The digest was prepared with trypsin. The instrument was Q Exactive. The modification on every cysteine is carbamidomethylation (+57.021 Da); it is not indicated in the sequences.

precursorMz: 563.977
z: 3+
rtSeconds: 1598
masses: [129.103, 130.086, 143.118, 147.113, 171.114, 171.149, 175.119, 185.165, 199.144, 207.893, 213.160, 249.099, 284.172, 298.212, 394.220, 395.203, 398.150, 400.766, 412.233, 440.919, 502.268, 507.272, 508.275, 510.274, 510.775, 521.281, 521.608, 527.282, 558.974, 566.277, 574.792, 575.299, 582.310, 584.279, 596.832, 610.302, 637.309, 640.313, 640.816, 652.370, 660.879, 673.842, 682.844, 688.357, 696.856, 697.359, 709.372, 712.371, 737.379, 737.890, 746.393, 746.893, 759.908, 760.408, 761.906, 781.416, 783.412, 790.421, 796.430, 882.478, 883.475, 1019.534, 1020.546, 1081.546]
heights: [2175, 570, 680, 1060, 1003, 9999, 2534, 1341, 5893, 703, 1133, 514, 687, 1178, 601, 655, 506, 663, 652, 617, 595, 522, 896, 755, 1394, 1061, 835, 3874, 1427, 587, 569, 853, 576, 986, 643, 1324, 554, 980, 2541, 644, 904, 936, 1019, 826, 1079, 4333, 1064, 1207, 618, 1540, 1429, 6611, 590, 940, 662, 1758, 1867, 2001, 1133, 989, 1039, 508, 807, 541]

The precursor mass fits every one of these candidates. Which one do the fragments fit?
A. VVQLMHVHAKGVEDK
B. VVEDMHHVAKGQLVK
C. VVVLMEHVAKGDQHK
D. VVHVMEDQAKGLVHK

C, which is VVVLMEHVAKGDQHK.

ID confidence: confident, 99%
Fragment ions:
  129.103 y1-H2O
  130.086 y1-NH3
  143.118 int. VA-CO
  147.113 y1
  171.114 int. VA
  171.149 a2
  185.165 int. VL-CO
  199.144 b2
  213.160 int. VL
  284.172 y2
  298.212 b3
  394.220 y3-H2O
  395.203 y3-NH3
  398.150 int. MEH
  412.233 y3
  510.274 y9 2+
  574.792 y10 2+
  584.279 y5
  640.313 y11 2+
  696.856 y12 2+
  712.371 y6
  737.379 y13-H2O 2+
  746.393 y13 2+
  783.412 y7
  790.421 b7-H2O
  882.478 y8
  883.475 y8 M+1
  1019.534 y9